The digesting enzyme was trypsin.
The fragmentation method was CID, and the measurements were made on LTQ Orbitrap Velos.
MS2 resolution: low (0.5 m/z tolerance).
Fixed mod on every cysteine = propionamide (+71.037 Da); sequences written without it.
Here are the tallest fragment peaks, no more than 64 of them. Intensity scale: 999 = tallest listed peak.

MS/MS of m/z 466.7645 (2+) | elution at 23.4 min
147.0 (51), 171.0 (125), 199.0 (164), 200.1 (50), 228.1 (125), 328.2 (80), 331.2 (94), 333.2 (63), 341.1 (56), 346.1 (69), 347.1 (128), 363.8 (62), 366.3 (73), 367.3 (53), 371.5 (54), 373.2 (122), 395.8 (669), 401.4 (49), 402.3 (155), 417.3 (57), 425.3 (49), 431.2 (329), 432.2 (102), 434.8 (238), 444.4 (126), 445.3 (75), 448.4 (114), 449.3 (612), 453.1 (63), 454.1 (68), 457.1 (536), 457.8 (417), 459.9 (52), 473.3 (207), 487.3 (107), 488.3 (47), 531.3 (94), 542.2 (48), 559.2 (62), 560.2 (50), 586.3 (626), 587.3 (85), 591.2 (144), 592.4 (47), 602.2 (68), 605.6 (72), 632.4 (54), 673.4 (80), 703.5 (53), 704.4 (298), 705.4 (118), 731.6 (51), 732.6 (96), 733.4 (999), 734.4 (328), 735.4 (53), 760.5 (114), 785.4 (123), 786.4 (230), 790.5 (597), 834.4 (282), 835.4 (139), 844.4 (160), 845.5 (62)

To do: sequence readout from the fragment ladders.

At charge 2+, a precursor m/z of 466.7645 gives a neutral mass of 931.514 Da.

y ladder, starting at 19.018 for water plus a proton, read from the C-terminus:
y1 147.0: +128.0 = K/Q
y3 331.2: +184.2 = maybe A + L/I, or P + S; order not shown
y4 402.3: +71.1 = A
y5 473.3: +71.0 = A
y6 586.3: +113.0 = L/I
y7 733.4: +147.1 = maybe F, or M(+15.99)
y8 790.5: +57.1 = G
Step from the last y ion to MH+: 142.0 = maybe A + A

With a proton (1.007) as the starting point, the b ladder from the N-terminus reads:
b 200.1: +199.1 = maybe A + K/Q; order not shown
b 347.1: +147.0 = maybe F, or M(+15.99)
b 531.3: +184.2 = maybe A + L/I, or P + S; order not shown
b 602.2: +70.9 = A
b 673.4: +71.2 = A
b 786.4: +113.0 = L/I
From the final b ion to the whole peptide (MH+ minus water): 128.1 = K/Q

Reading, N- to C-terminus: (142.0 Da)G(147.0 Da)LAAAL(K/Q) (unresolved stretches are given as masses). I and L are not distinguished.

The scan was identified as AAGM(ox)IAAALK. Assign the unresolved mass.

Gap 142.0 -> AA (142.074)
Gap 147.0 -> M(ox) (147.035)
Calculated mass 931.516 Da; observed 931.514 Da.

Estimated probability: 99%
Annotation: [(733.4, "y7"), (395.8, "y8(2+)"), (586.3, "y6"), (790.5, "y8"), (457.8, "parent-18(2+)"), (431.2, "y9(2+)"), (734.4, "y7 M+1"), (786.4, "b9"), (473.3, "y5"), (402.3, "y4"), (347.1, "b4"), (331.2, "y3"), (531.3, "b6"), (587.3, "y6 M+1"), (673.4, "b8"), (602.2, "b7"), (147.0, "y1"), (200.1, "b3")]